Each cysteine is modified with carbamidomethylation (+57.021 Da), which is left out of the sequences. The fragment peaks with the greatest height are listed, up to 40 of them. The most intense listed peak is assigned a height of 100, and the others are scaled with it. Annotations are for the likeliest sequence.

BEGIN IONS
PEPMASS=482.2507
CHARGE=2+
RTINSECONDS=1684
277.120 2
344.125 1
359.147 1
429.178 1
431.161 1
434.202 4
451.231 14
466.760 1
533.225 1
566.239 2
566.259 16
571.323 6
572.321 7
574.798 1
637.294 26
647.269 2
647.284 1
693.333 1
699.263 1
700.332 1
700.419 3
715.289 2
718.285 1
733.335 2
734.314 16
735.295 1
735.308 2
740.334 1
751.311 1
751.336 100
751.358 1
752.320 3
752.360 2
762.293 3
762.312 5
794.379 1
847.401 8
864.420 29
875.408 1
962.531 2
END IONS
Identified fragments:
* 451.231 = y3 +FER
* 566.259 = y4 +D
* 637.294 = y5 +A
* 751.336 = y6 +N
* 864.420 = y7 +L
* 434.202 = y3-NH3
* 734.314 = y6-NH3
* 847.401 = y7-NH3
* 277.120 = int. FE
First choice: VLNADFER - confident
Mods: none
Molecular formula: C42H66N12O14
Calculated mass: 962.4821 Da
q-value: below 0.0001
Order not shown by the fragments: F6-R8

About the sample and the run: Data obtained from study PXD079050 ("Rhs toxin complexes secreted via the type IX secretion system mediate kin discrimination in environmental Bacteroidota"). The sample was obtained from Chryseobacterium nematophagum. The sample: material: culture supernatant (secreted proteins); time: overnight culture; extract: TCA precipitation. The proteins underwent trypsin digestion. MS instrument: timsTOF HT.